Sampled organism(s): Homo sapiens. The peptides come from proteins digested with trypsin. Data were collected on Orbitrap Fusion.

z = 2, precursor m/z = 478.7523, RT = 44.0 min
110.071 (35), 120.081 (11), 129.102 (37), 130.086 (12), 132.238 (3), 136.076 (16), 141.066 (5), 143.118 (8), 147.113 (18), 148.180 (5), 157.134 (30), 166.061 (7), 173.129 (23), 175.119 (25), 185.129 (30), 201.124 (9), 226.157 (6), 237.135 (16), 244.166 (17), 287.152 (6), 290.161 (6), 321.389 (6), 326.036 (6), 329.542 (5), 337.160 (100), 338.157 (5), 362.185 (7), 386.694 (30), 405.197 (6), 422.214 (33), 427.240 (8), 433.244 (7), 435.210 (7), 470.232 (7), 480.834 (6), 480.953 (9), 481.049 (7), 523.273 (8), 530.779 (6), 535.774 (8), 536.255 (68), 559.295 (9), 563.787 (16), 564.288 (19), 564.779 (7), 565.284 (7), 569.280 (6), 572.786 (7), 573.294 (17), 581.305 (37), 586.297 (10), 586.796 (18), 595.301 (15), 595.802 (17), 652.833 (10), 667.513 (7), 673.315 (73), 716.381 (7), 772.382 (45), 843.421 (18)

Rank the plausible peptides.
* IAVHC[Carboxymethyl]TVR (0.98)

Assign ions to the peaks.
{"y1": 175.119, "y4": 536.255, "y5": 673.315, "y5^2": 337.160, "y6": 772.382, "y6^2": 386.694, "y7": 843.421, "y7^2": 422.214, "b2": 185.129, "a2": 157.134, "internal TV-CO": 173.129, "internal TV": 201.124, "internal VH": 237.135, "imm(H)": 110.071}

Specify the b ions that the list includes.
b2.

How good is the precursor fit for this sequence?
The theoretical value, m/z 478.7527, yields a relative error of -0.9 ppm.

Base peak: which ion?
The peak at m/z 337.160 comes from y5^2, that is, the last 5 residues (HCTVR), charge 2+.